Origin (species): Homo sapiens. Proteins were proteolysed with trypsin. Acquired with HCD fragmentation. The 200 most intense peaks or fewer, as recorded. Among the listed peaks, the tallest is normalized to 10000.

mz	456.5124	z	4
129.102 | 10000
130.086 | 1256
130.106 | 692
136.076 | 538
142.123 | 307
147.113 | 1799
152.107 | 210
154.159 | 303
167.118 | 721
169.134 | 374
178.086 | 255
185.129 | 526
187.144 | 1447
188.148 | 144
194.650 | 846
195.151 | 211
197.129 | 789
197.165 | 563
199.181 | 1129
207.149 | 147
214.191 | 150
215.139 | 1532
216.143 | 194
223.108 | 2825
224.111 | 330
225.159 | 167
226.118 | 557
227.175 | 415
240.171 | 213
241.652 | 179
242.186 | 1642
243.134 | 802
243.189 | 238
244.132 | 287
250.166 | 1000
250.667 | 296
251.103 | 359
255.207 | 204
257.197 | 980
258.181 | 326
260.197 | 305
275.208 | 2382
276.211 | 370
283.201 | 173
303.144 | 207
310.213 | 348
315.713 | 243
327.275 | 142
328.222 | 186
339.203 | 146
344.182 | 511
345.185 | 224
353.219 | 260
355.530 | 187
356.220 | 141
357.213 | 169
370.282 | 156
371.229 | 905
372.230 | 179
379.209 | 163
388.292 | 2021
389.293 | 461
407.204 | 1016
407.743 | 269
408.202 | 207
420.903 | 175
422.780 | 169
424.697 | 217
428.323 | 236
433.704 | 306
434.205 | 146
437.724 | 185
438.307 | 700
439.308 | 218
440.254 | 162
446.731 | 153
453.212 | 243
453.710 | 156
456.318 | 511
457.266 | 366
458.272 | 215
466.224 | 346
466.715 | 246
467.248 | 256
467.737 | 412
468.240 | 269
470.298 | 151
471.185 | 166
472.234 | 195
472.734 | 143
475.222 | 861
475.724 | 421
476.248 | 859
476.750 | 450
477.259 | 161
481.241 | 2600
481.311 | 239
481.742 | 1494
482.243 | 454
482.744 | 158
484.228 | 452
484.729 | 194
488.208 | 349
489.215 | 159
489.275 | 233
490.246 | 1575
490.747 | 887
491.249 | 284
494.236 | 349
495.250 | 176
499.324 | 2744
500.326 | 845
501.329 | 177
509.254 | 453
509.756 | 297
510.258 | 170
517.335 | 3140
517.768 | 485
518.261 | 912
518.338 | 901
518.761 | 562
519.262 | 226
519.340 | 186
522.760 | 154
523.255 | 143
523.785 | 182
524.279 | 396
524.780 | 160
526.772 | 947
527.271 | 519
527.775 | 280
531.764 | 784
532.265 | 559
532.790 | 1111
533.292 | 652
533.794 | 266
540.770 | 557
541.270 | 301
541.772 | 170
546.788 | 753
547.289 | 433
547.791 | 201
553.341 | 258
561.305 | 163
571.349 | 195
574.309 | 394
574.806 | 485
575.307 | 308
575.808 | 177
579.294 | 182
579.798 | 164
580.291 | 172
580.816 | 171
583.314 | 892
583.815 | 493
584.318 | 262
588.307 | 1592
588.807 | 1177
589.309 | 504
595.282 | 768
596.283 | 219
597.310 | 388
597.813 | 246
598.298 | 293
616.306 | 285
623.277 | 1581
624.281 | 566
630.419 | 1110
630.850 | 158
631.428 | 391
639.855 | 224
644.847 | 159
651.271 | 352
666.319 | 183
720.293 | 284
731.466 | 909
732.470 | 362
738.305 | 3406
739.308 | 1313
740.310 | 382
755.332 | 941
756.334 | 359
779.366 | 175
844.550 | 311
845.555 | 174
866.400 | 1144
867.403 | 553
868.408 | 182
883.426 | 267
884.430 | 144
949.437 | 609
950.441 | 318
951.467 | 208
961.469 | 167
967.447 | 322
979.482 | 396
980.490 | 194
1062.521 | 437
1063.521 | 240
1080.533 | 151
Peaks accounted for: 147.113 is y1, 275.208 is y2, 388.292 is y3, 194.650 is y3++, 517.335 is y4, 630.419 is y5, 315.713 is y5++, 731.466 is y6, 844.550 is y7, 422.780 is y7++, 251.103 is b2, 407.204 is b3, 494.236 is b4, 623.277 is b5, 738.305 is b6, 866.400 is b7, 433.704 is b7++, 979.482 is b8, 490.246 is b8++, 546.788 is b9++, 597.310 is b10++, 129.102 is y1-H2O, 130.086 is y1-NH3, 257.197 is y2-H2O, 258.181 is y2-NH3, 370.282 is y3-H2O, 499.324 is y4-H2O, 250.166 is y4-H2O++, 720.293 is b6-H2O, 424.697 is b7-H2O++, 961.469 is b8-H2O, 481.241 is b8-H2O++, 588.307 is b10-H2O++, 644.847 is b11-H2O++, 223.108 is a2, 379.209 is a3, 595.282 is a5, 187.144 is internal LT-CO, 197.129 is internal LT-H2O, 199.181 is internal IL-CO, 214.191 is internal KI-CO, 215.139 is internal LT, 227.175 is internal IL, 242.186 is internal KI, 243.134 is internal IE, 310.213 is internal ILT-H2O, 328.222 is internal ILT, 344.182 is internal TIE, 353.219 is internal EIK-H2O, 356.220 is internal IEI, 357.213 is internal DKI, 371.229 is internal EIK, 456.318 is internal KILT, 457.266 is internal LTIE, 470.298 is internal DKIL, 488.208 is internal RSED, 136.076 is imm(Y), 130.106 is y1-H2O isotope, 188.148 is internal LT-CO isotope, 195.151 is y3++ isotope, 216.143 is internal LT isotope, 224.111 is a2 isotope, 243.189 is internal KI isotope, 250.667 is y4-H2O++ isotope, 276.211 is y2 isotope, 345.185 is internal TIE isotope, 372.230 is internal EIK isotope, 389.293 is y3 isotope, 434.205 is b7++ isotope, 458.272 is internal LTIE isotope, 481.742 is b8-H2O++ isotope, 482.243 is b8-H2O++ 2nd isotope, 482.744 is b8-H2O++ 3rd isotope, 489.215 is internal RSED isotope, 490.747 is b8++ isotope, 491.249 is b8++ 2nd isotope, 500.326 is y4-H2O isotope, 501.329 is y4-H2O 2nd isotope, 518.338 is y4 isotope, 519.340 is y4 2nd isotope, 547.289 is b9++ isotope, 547.791 is b9++ 2nd isotope, 588.807 is b10-H2O++ isotope, 589.309 is b10-H2O++ 2nd isotope, 596.283 is a5 isotope, 597.813 is b10++ isotope, 624.281 is b5 isotope, 631.428 is y5 isotope, 732.470 is y6 isotope, 739.308 is b6 isotope, 740.310 is b6 2nd isotope, 845.555 is y7 isotope, 867.403 is b7 isotope, 868.408 is b7 2nd isotope, 980.490 is b8 isotope
Proposed peptide: SYRSEDKILTIEIKK [0.99]
Precursor error: +0.3 ppm | Explained intensity: 69% | Protein: DnaJ homolog subfamily B member 4 (DNAJB4, Q9UDY4) | Organism: Homo sapiens | Residues the ladder does not order: S1-Y2